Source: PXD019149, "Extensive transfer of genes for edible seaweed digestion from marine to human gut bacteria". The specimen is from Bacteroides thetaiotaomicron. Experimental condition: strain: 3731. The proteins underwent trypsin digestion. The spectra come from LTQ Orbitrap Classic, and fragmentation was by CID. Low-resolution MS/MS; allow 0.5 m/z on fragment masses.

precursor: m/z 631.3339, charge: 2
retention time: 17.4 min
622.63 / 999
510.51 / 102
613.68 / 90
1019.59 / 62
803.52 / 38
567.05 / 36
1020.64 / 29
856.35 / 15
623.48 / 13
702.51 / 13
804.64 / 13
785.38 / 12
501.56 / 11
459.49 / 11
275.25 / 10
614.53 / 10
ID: EISETNEAIKK [99%]
PTMs: none
Calculated mass: 1260.6561 Da
Precursor mass error: -2.3 ppm
Intensity explained: 86%
Bond coverage: 4 of 10
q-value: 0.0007
Stretches of unproven order: S3-E7, A8-I9
Peak labels:
275.25 y2+
459.49 y4+
1019.59 y9+
510.51 y9++
567.05 y10++
785.38 b7-H2O+
622.63 parent-H2O++
1020.64 y9+ isotope